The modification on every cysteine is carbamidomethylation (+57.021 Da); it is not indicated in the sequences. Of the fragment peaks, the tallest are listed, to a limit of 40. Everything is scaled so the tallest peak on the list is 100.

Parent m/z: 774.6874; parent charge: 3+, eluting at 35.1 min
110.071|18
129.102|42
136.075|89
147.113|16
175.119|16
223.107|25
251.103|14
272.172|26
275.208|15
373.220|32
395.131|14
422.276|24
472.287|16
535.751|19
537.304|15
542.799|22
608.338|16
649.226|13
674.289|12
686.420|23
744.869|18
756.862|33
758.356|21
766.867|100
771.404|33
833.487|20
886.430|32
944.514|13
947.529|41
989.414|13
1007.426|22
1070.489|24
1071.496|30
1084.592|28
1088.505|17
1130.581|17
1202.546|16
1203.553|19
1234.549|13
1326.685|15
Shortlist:
1) YSSAAHGVSM(ox)LNW(ox)DYADFKK, fairly confident, 85%
2) something else, doubtful, 15%
Mods: oxidation on M10 and oxidation on W13
Formula: C104H148N26O33S
Calculated monoisotopic mass: 2321.0423 Da
Intensity explained: 53%
Backbone bonds with an ion: 12 of 19
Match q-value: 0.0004
Neutral mass: 2321.040 Da
Residues the ladder does not order: Y1-S2, S3-G7, V8-M10
Labelled peaks: [(110.071, "imm. H"), (129.102, "y1-H2O"), (136.075, "imm. Y"), (147.113, "y1"), (223.107, "a2"), (251.103, "b2"), (275.208, "y2"), (422.276, "y3"), (535.751, "y8-H2O^2"), (537.304, "y4"), (608.338, "y5"), (674.289, "b7"), (771.404, "y6"), (886.430, "y7"), (989.414, "b10-H2O"), (1007.426, "b10"), (1070.489, "y8-H2O"), (1071.496, "y8-H2O M+1"), (1088.505, "y8"), (1202.546, "y9"), (1203.553, "y9 M+1"), (1234.549, "b12")]

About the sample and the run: Sample: Prevotella intermedia ATCC 25611 = DSM 20706. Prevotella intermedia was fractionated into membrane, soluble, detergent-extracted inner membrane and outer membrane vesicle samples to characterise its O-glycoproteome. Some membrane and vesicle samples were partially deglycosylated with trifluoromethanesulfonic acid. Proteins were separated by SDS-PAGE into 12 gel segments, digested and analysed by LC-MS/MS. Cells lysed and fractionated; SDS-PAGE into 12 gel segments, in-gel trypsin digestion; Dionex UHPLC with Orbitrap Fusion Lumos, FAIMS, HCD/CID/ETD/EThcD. Experimental condition: strain: ATCC 25611. The protease used was trypsin. Instrument for these spectra: Orbitrap Fusion Lumos.